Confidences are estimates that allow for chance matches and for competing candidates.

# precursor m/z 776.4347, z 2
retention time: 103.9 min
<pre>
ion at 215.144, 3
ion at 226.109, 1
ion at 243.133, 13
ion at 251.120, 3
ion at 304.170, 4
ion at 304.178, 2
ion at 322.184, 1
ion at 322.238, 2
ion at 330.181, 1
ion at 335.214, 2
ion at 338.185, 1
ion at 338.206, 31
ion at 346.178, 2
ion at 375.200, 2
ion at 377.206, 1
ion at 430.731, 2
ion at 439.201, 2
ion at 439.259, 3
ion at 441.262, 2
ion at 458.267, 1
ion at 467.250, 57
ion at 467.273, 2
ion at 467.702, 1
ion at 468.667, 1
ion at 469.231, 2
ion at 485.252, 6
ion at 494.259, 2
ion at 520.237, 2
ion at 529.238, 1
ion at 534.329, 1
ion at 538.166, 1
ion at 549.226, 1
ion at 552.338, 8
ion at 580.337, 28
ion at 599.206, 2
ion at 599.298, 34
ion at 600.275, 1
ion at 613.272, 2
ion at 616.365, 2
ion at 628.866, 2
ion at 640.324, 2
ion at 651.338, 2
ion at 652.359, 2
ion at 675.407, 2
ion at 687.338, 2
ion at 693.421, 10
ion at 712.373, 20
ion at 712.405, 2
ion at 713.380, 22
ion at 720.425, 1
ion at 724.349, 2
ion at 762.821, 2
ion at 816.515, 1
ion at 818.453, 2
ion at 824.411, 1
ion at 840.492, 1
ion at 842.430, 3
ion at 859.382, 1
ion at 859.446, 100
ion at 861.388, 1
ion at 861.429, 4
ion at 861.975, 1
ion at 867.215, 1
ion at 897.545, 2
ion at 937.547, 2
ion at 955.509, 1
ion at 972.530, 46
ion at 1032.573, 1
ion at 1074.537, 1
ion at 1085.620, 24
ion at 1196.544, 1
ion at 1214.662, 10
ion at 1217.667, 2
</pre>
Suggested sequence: [Gln->pyro-Glu]-QIIELIFLNYFR
Posterior probability: 99%
Modified residues: cyclisation to pyroglutamate on the N-terminus
Elemental formula: C77H114N16O18
Intensity explained: 79%
Bond coverage: 8 of 11
Observed mass: 1550.855 Da
Interpreted peaks: 243.13 is internal IE; 304.18 is y2-H2O; 322.18 is y2; 338.21 is b3; 439.26 is a4; 467.25 is b4; 485.25 is y3; 552.34 is a5; 580.34 is b5; 599.30 is y4; 675.41 is b6-H2O; 693.42 is b6; 712.37 is y5; 712.41 is y11-NH3^2+; 840.49 is b7; 842.43 is y6-NH3; 859.45 is y6; 955.51 is y7-NH3; 972.53 is y7; 1085.62 is y8; 1214.66 is y9

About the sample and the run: The sample was obtained from Adineta vaga. Conditions of this sample: material: whole animal soluble protein extract. The proteins were cleaved with trypsin. The spectra were recorded on timsTOF Pro.